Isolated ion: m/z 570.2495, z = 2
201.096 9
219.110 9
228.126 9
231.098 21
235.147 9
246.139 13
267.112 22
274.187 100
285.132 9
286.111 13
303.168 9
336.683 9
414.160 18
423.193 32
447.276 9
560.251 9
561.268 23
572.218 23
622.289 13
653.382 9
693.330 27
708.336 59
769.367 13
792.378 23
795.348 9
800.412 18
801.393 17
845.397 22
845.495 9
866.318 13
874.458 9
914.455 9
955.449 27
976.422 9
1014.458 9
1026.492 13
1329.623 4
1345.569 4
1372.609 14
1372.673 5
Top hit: YMHFDGDVR 0.99
Calculated mass: 1138.4866 Da | Precursor error: -1.9 ppm | Bonds covered: 5 of 8 | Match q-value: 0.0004 | Protein match: Galectin (LEG, C1BF53) | Location: 119-127 | Organism: Oncorhynchus mykiss | Neutral mass: 1138.484 Da | Stretches of unproven order: D5-D7, V8-R9
What each peak is:
a2	267.112
y2	274.187
b3-H2O	414.160
y7²⁺	423.193
y5	561.268
y6	708.336
y7	845.397
b7	866.318
y8	976.422

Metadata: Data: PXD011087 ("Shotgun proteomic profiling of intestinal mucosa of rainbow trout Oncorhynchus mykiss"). Source species: Oncorhynchus mykiss. Experimental condition: material: posterior intestinal mucosa; treatment: Yersinia ruckeri biotype 1 (CSF007-82) bath exposure; time: 3 days post exposure; extract: FASP tryptic digest. The enzyme used for digestion was trypsin. Run on TripleTOF 5600.